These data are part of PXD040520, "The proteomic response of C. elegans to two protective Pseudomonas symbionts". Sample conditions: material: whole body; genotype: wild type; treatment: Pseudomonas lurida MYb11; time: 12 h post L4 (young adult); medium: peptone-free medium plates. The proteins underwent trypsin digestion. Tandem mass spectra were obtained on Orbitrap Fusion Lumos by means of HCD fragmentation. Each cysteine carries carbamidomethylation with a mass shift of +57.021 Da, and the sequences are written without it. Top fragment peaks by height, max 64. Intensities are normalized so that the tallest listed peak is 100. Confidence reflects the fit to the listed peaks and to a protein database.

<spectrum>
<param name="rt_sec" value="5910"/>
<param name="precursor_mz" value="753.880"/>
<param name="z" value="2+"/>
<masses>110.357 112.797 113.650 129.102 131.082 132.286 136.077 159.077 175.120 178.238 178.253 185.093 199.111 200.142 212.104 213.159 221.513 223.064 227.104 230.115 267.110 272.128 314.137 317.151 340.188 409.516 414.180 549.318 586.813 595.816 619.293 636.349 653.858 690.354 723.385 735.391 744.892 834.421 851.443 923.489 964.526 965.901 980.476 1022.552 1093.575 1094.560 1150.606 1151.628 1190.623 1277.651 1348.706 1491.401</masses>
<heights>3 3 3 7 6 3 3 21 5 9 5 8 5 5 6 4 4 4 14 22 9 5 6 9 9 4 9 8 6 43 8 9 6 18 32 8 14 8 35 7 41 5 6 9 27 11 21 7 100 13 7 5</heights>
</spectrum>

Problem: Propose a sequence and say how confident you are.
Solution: SAASPELQSSFLNR (0.99)

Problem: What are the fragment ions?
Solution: a2+ 131.082, b2+ 159.077, y1+ 175.120, int. SP 185.093, int. PE-CO 199.111, b3-H2O+ 212.104, int. PE 227.104, b3+ 230.115, int. SPE 314.137, b4+ 317.151, int. PEL 340.188, y4+ 549.318, y10-H2O++ 586.813, y10++ 595.816, y5+ 636.349, y6+ 723.385, y7-NH3+ 834.421, y7+ 851.443, y8+ 964.526, y9+ 1093.575, y10+ 1190.623, y11+ 1277.651, y12+ 1348.706

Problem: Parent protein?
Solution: Multidrug resistance protein mrp-7 (mrp-7, Q9U2G5), residues 204 to 217.

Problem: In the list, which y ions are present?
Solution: y1, y4, y5, y6, y7, y8, y9, y10, y11 and y12.

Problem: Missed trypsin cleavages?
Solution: The peptide contains none.

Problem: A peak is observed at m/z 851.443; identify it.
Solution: Identity of m/z 851.443: y7+ - the last 7 residues (QSSFLNR), charge 1+.